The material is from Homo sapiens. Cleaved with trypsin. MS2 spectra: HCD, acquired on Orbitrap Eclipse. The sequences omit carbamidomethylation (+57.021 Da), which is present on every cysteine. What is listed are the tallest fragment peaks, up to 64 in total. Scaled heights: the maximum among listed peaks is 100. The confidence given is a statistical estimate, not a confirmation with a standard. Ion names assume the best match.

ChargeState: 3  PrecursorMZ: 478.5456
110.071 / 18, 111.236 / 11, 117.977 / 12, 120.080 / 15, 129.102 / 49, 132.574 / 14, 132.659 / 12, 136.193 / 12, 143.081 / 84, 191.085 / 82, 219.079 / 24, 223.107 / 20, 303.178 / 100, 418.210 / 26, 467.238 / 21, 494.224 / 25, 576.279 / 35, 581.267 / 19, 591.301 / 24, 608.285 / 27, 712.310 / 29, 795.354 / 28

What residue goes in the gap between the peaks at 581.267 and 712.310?
The gap equals 131.043 and corresponds to methionine (M), which has a residue mass of 131.040.

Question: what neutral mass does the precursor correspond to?
It comes to 1432.615 Da, via (m/z − 1.00728) × 3.

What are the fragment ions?
303.178  y2
418.210  y3
581.267  y4
712.310  y5
494.224  y7(2+)
608.285  y9(2+)
219.079  b2
576.279  y9-64(2+)
191.085  a2

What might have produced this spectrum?
SMVEKM[+15.9949]MYDQR (fairly confident)

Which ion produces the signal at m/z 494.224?
The identity of the m/z 494.224 peak is y7(2+): the last 7 residues (KMMYDQR), charge 2+.

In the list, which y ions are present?
y2, y3, y4, y5, y7 and y9.

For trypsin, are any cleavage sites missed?
1, namely after K5.

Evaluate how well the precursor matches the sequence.
+0.1 ppm, based on a calculated m/z of 478.5456.